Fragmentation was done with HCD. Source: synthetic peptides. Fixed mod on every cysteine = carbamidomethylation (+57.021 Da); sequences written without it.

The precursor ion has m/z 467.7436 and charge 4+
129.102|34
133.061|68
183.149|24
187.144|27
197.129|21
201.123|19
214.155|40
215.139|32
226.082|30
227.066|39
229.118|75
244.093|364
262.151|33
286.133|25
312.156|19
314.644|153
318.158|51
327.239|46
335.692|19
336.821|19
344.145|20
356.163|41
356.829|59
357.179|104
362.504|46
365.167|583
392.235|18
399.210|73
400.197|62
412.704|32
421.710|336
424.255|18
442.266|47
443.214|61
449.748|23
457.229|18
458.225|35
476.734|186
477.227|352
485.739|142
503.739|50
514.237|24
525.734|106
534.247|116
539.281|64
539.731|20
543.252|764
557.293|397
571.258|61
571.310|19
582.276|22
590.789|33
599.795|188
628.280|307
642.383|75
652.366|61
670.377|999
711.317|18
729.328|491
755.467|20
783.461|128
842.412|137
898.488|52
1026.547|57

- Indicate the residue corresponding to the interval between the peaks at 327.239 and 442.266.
  Subtraction gives 115.027, which matches the residue mass of aspartate (D) (115.027).

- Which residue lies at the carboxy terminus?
  Arginine (R).

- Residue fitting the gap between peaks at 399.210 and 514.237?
  Measured gap 115.027 versus residue mass 115.027: a match to aspartate (D).

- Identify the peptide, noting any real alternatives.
  KVVDDLLDQITGGDHSR
P(correct): 99%
Could also be: nothing close

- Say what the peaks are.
  int. IT-CO at 187.144; int. IT-H2O at 197.129; int. DL-CO at 201.123; int. IT at 215.139; int. DL at 229.118; int. DQ at 244.093; y2 at 262.151; y5 2+ at 286.133; y6 2+ at 314.644; b3 at 327.239; b6 2+ at 335.692; int. DDL at 344.145; y7-H2O 2+ at 356.163; int. LDQ at 357.179; y10 3+ at 362.504; y7 2+ at 365.167; b7 2+ at 392.235; y3 at 399.210; y11 3+ at 400.197; y8-H2O 2+ at 412.704; y8 2+ at 421.710; b4-H2O at 424.255; b4 at 442.266; int. VDDL at 443.214; b8 2+ at 449.748; int. DDLL at 457.229; int. DQIT at 458.225; y9-H2O 2+ at 476.734; y9-NH3 2+ at 477.227; y9 2+ at 485.739; y4 at 514.237; y10-H2O 2+ at 534.247; b5-H2O at 539.281; y10 2+ at 543.252; b5 at 557.293; y5 at 571.258; y11-H2O 2+ at 590.789; y11 2+ at 599.795; y6 at 628.280; a6 at 642.383; b6-H2O at 652.366; b6 at 670.377; y7-H2O at 711.317; y7 at 729.328; a7 at 755.467; b7 at 783.461; y8 at 842.412; b8 at 898.488; b9 at 1026.547

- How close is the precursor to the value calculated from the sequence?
  By calculation the m/z is 467.7432, which means an error of +0.9 ppm.

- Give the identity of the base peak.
  Ion: b6. m/z: 670.377. Corresponds to the first 6 residues (KVVDDL), charge 1+.